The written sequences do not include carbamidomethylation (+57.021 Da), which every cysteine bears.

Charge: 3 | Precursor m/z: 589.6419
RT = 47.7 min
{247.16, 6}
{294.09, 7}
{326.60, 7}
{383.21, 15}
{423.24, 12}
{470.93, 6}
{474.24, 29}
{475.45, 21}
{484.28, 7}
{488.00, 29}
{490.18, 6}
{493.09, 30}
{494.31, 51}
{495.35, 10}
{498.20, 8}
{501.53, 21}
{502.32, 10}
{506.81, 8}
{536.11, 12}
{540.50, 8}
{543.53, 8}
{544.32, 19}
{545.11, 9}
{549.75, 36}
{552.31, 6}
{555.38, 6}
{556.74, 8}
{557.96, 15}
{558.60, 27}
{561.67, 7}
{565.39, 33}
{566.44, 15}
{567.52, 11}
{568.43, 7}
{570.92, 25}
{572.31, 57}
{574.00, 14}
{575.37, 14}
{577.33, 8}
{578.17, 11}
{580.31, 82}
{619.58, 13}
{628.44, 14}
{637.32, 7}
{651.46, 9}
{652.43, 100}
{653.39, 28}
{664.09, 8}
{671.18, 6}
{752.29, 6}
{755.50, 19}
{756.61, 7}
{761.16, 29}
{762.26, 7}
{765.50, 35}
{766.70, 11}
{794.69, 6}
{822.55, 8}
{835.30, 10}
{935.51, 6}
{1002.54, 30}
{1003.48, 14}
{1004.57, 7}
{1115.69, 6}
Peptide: VFDK(+6)DGNGYISAAELR(+6), 0.99
Formula: C65[13C]12H119N21O26; Precursor mass error: +0.1 ppm; Share of listed intensity explained: 42%; Bonds covered: 7 of 15; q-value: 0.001; Taxon: Homo sapiens
Fragment assignments:
  423.24 y3+
  494.31 y4+
  565.39 y5+
  652.43 y6+
  765.50 y7+
  761.16 y14++
  556.74 y15+++
  247.16 b2+
  1002.54 b9+
  1115.69 b10+
  558.60 b10++
  637.32 b12++
  484.28 y9-H2O++
  493.09 y9++ or b9-H2O++
  495.35 y4+ M+1
  566.44 y5+ M+1
  653.39 y6+ M+1
  766.70 y7+ M+1
  1003.48 b9+ M+1

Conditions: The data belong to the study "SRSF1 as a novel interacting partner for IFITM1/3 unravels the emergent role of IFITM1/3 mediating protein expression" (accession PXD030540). The origin of the sample is Homo sapiens. Recorded for this sample: strain: SiHa; material: cell lysate streptavidin pull-down eluate; time: 24 h after transfection; extract: streptavidin affinity purification; silac mix: SBP-IFITM1 pull-down vs SBP-empty vector pull-down. Enzyme used for proteolysis: trypsin. MS/MS on LTQ Orbitrap Elite, fragmentation by CID. Low-resolution MS/MS; allow 0.5 m/z on fragment masses.